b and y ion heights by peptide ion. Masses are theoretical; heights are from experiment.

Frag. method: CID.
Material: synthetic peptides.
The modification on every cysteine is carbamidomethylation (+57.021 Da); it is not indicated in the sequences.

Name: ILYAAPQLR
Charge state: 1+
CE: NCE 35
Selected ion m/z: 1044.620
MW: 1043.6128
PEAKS
390.239 <83> b3
416.262 <83> y3
461.276 <167> b4
513.314 <1000> y4
532.313 <306> b5
584.352 <389> y5
629.366 <56> b6
655.389 <361> y6
757.424 <222> b7
818.452 <389> y7
870.508 <250> b8
931.536 <139> y8
END

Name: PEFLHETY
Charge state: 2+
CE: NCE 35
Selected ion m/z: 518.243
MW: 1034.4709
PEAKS
182.081 <230> y1
227.103 <260> b2
283.129 <230> y2
312.661 <70> b5++
374.171 <100> b3
377.182 <280> b6++
405.195 <430> y6++
412.171 <60> y3
427.706 <1000> b7++
487.255 <110> b4
549.230 <170> y4
624.314 <260> b5
662.314 <50> y5
753.357 <320> b6
809.383 <450> y6
854.404 <210> b7
938.425 <100> y7
END

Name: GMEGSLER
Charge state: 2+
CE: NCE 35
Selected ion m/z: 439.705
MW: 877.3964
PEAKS
175.119 <175> y1
189.069 <421> b2
304.162 <140> y2
318.112 <263> b3
345.674 <263> y6++
375.133 <105> b4
411.195 <263> y7++
417.246 <298> y3
462.165 <53> b5
504.278 <158> y4
561.299 <825> y5
575.249 <53> b6
690.342 <1000> y6
704.292 <88> b7
END

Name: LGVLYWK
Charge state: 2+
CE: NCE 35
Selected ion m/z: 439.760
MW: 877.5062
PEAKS
147.113 <30> y1
171.113 <220> b2
270.181 <340> b3
333.192 <120> y2
354.708 <360> y5++
383.265 <160> b4
496.255 <610> y3
546.329 <70> b5
609.340 <1000> y4
708.408 <730> y5
732.408 <70> b6
765.429 <580> y6
END

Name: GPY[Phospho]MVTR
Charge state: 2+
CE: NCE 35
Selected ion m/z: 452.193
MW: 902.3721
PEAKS
155.081 <60> b2
175.119 <140> y1
276.167 <410> y2
375.235 <330> y3
398.111 <520> b3
423.683 <1000> y6++
506.276 <530> y4
529.152 <130> b4
628.220 <150> b5
729.268 <60> b6
749.305 <580> y5
END

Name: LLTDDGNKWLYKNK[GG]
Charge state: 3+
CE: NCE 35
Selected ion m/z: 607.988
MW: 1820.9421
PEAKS
227.175 <90> b2
261.156 <30> y1
328.223 <20> b3
333.682 <20> y4++
375.199 <30> y2
390.224 <30> y5++
443.250 <20> b4
483.264 <40> y6++
503.294 <60> y3
522.261 <70> b9++
547.311 <20> y7++
558.277 <40> b5
578.803 <90> b10++
632.844 <70> y9++
660.335 <20> b11++
666.357 <270> y4
690.357 <110> y10++
724.383 <10> b12++
729.341 <10> b7
747.870 <140> y11++
779.441 <110> y5
781.404 <70> b13++
798.394 <1000> y12++
854.936 <140> y13++
857.436 <30> b8
965.520 <20> y6
1043.516 <30> b9
END

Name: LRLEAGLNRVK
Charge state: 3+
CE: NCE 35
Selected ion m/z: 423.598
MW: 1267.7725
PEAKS
147.113 <70> y1
246.181 <20> y2
256.663 <40> b4++
258.666 <70> y4++
270.192 <40> b2
292.182 <30> b5++
315.208 <140> y5++
320.692 <40> b6++
343.719 <200> y6++
377.235 <20> b7++
379.238 <640> y7++
383.277 <30> b3
402.282 <80> y3
443.759 <10> y8++
500.301 <100> y9++
512.319 <1000> b4
516.325 <600> y4
561.841 <410> b10++
578.352 <40> y10++
583.356 <160> b5
629.409 <90> y5
640.378 <510> b6
686.431 <80> y6
753.462 <40> b7
757.468 <20> y7
END

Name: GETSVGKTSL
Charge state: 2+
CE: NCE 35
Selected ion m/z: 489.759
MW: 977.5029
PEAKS
187.071 <80> b2
219.134 <70> y2
288.119 <100> b3
320.182 <70> y3
375.151 <40> b4
396.727 <220> y8++
424.211 <60> b9++
448.277 <60> y4
474.219 <270> b5
505.298 <1000> y5
531.241 <20> b6
604.366 <220> y6
659.336 <80> b7
691.398 <200> y7
760.384 <100> b8
792.446 <170> y8
847.416 <170> b9
END